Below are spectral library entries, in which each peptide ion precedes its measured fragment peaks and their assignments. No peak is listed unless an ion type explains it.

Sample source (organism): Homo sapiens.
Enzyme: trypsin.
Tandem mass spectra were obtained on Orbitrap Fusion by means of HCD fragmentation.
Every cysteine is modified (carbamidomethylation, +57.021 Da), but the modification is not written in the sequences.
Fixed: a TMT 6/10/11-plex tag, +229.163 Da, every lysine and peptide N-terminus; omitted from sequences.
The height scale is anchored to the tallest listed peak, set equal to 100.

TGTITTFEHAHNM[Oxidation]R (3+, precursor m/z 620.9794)
110.071; 53 Imm-H
120.081; 35 Imm-F
175.119; 10 y1
209.103; 9 int(HA)
230.170; 12 whole tag
359.180; 26 y6-CH4SO(2+)
372.199; 14 y3-CH4SO
391.179; 13 y6(2+)
436.197; 8 y3
489.287; 34 b3
509.257; 43 y4-CH4SO
573.255; 23 y4
580.295; 59 y5-CH4SO
599.646; 100 prec-CH4SO(3+)
602.371; 40 b4
609.322; 22 b9(2+)
615.306; 9 prec-NH3(3+)
644.293; 25 y5
644.841; 12 b10(2+)
685.408; 16 b5-H2O
703.419; 32 b5
717.354; 42 y6-CH4SO
781.353; 20 y6
786.455; 25 b6-H2O
804.467; 39 b6
846.396; 24 y7-CH4SO
910.396; 9 y7
951.535; 20 b7
993.466; 14 y8-CH4SO
1052.582; 10 a8
1080.578; 71 b8
1094.512; 11 y9-CH4SO
1195.557; 8 y10-CH4SO
P(correct): 99%

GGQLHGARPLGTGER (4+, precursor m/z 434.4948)
102.055; 5 Imm-E
110.071; 82 Imm-H
112.087; 6 Imm-R-NH3
158.092; 6 y1-NH3
175.119; 22 y1
230.170; 25 whole tag
285.167; 10 int(GAR)
344.213; 21 b2
361.184; 6 y3
384.207; 23 y11(3+)
444.277; 27 a3
472.271; 96 b3
495.277; 20 b8-NH3(2+)
507.278; 100 y10(2+)
519.251; 18 y5
557.361; 21 a4
567.296; 7 y11-NH3(2+)
567.797; 8 y11-NH3(2+) 13C
575.807; 51 y11(2+)
585.356; 39 b4
632.343; 8 y6
729.390; 32 y7
996.522; 6 y10-NH3
P(correct): 99%

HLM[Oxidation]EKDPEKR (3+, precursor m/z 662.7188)
110.071; 4 Imm-H
175.119; 5 y1
230.170; 11 whole tag
266.692; 8 y2(2+)
339.234; 3 a1
367.229; 3 b1
379.739; 60 y4(2+)
532.377; 4 y2
614.840; 8 b6(2+)
615.882; 2 y6(2+)
641.386; 100 prec-CH4SO(3+)
656.712; 2 prec-H2O(3+)
657.045; 6 prec-NH3(3+)
758.471; 14 y4
1164.677; 22 b6-CH4SO
1228.677; 11 b6
P(correct): 99%

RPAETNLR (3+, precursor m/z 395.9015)
102.055; 14 Imm-E
112.087; 17 Imm-R-NH3
158.092; 21 y1-NH3
175.119; 71 y1
193.639; 14 b1(2+)
233.652; 16 b2-NH3(2+)
271.176; 11 y2-NH3
288.203; 16 y2
342.205; 18 b4(2+)
385.219; 14 y3-NH3
392.729; 19 b5(2+)
402.245; 34 y3
449.751; 100 b6(2+)
466.297; 11 b2-NH3
503.294; 71 y4
506.294; 15 b7(2+)
537.334; 50 b3-NH3
614.326; 24 y5-H2O
632.336; 43 y5
666.377; 22 b4-NH3
703.373; 24 y6
800.427; 58 y7
898.495; 18 b6
P(correct): 99%